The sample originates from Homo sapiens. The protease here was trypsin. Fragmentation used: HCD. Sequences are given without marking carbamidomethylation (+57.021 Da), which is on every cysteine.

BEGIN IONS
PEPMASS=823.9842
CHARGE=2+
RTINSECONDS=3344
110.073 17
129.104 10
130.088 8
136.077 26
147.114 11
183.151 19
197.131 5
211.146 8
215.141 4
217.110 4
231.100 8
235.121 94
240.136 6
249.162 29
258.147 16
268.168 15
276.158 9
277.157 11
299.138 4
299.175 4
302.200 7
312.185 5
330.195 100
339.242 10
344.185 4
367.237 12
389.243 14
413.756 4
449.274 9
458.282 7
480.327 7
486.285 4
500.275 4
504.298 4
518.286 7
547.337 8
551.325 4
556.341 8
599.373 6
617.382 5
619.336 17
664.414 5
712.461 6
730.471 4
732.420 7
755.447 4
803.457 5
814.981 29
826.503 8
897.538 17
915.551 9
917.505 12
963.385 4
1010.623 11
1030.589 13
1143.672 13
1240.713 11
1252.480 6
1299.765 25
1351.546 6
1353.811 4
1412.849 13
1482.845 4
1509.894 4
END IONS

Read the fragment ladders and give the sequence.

Precursor m/z 823.9842 at 2+ works out to 1645.954 Da neutral mass.

y ladder (C-terminus first), start = water + proton (19.018):
y1 147.114: +128.096 = K
y2 276.158: +129.044 = tentatively E
y3 389.243: +113.085 = L/I
y4 518.286: +129.043 = E
y5 619.336: +101.050 = T
y6 732.420: +113.084 = L/I
y7 803.457: +71.037 = A
y8 917.505: +114.048 = N
y9 1030.589: +113.084 = L/I
y10 1143.672: +113.083 = L/I
y? 1299.765: +156.093 = perhaps R, or G + V (order unknown)
y? 1412.849: +113.084 = L/I
y? 1509.894: +97.045 = P
The last y ion falls 137.07 short of MH+, which corresponds to H

Take a proton (1.007) as the start and read the b series from the N-terminus:
b2 235.121: +234.114 = perhaps A + Y, or F + S, or H + P (order unknown)
b? 504.298: +269.177 = perhaps L/I + R (order unknown)
b? 617.382: +113.084 = L/I
b? 730.471: +113.089 = L/I
b? 915.551: +185.080 = perhaps A + N, or G + Q (order unknown)

Partial sequence: HPL[156.093 Da]LLNALTEL[129.044 Da]K. Any L could be I.

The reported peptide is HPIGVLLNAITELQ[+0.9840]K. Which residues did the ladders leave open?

156.093 = GV (calculated 156.090)
129.044 = Q[+0.9840] (calculated 129.043)
Peptide mass: 1645.940 Da (calculated).

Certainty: very strong
Annotated peaks: 110.073 (H immonium); 129.104 (y1-H2O); 130.088 (y1-NH3); 147.114 (y1); 183.151 (PI-CO internal); 197.131 (IT-H2O internal); 211.146 (PI internal); 215.141 (IT internal); 217.110 (b2-H2O); 231.100 (TE internal); 235.121 (b2); 258.147 (y2-H2O); 268.168 (PIG internal); 276.158 (y2); 299.175 (LNA internal); 330.195 (b3-H2O); 344.185 (ITE internal); 367.237 (PIGV internal); 389.243 (y3); 413.756 (b8-H2O 2+); 449.274 (b9-H2O 2+); 458.282 (b9 2+); 486.285 (b5-H2O); 500.275 (y4-H2O); 504.298 (b5); 518.286 (y4); 556.341 (b11-H2O 2+); 599.373 (b6-H2O); 617.382 (b6); 619.336 (y5); 712.461 (b7-H2O); 730.471 (b7); 732.420 (y6); 803.457 (y7); 814.981 (prec-H2O 2+); 826.503 (b8-H2O); 897.538 (b9-H2O); 915.551 (b9); 917.505 (y8); 1010.623 (b10-H2O); 1030.589 (y9); 1143.672 (y10); 1240.713 (b12-H2O); 1299.765 (y12); 1353.811 (b13-H2O); 1412.849 (y13); 1482.845 (b14-H2O); 1509.894 (y14)